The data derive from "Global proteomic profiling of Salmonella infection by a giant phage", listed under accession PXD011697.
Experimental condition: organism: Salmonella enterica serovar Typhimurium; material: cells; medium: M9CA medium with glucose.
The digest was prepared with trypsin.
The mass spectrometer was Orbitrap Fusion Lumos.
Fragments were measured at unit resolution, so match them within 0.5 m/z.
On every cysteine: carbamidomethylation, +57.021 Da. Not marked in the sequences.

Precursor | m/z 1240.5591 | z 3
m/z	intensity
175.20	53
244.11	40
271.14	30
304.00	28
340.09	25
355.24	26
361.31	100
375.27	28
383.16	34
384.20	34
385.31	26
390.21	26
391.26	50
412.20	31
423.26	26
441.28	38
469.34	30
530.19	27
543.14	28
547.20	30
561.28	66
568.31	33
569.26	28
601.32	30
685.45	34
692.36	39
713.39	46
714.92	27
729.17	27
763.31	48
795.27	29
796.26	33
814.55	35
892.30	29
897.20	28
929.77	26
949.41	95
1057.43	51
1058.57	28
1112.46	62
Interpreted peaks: 175.20 y1; 304.00 y2; 361.31 y3; 561.28 y5; 692.36 y6; 763.31 y7; 892.30 y8; 949.41 y9; 1112.46 y10; 244.11 b2; 547.20 b5; 1057.43 b9; 530.19 b5-NH3; 1058.57 b9+i
Sequences that fit:
#1 DQM[+15.9949]VGPWQVPVADCAVTTASLDSYYGEAMSIGER: 0.90
Modified residues: oxidation on M3
Calculated mass: 3718.6589 Da
Mass error: -0.9 ppm
Backbone bonds with an ion: 12 of 33
Order not fixed by the main ion series: D1-Q2, M3-G5, P6-V9, P10-Y24, S30-I31